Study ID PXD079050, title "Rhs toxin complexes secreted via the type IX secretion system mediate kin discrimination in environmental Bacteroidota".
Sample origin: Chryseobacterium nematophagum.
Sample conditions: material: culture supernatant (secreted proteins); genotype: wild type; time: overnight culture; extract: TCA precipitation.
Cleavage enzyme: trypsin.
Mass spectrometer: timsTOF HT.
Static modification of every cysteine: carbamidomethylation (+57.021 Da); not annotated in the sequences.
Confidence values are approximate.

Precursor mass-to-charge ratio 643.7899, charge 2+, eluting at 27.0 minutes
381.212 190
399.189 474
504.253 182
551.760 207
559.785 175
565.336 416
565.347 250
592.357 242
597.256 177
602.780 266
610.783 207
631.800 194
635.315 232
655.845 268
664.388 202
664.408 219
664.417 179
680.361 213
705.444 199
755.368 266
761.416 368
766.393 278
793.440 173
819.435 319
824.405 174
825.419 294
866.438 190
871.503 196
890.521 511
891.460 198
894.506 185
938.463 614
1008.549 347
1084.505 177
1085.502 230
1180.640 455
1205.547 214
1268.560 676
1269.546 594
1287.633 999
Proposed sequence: GGSM(+15.99)NGSDLASFK
Confidence in the match: near certain, 99%
Next best: none found
Formula: C52H83N15O21S; Mass error: +3.4 ppm; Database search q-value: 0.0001
Fragment ions:
381.212 190 y3
399.189 474 unknown
504.253 182 unknown
551.760 207 unknown
559.785 175 unknown
565.336 416 y5
565.347 250 unknown
592.357 242 unknown
597.256 177 unknown
602.780 266 unknown
610.783 207 unknown
631.800 194 unknown
635.315 232 unknown
655.845 268 unknown
664.388 202 unknown
664.408 219 unknown
664.417 179 unknown
680.361 213 y6
705.444 199 unknown
755.368 266 unknown
761.416 368 unknown
766.393 278 unknown
793.440 173 unknown
819.435 319 unknown
824.405 174 y8
825.419 294 unknown
866.438 190 unknown
871.503 196 unknown
890.521 511 unknown
891.460 198 unknown
894.506 185 unknown
938.463 614 y9
1008.549 347 unknown
1084.505 177 unknown
1085.502 230 y10
1180.640 455 unknown
1205.547 214 unknown
1268.560 676 unknown
1269.546 594 unknown
1287.633 999 unknown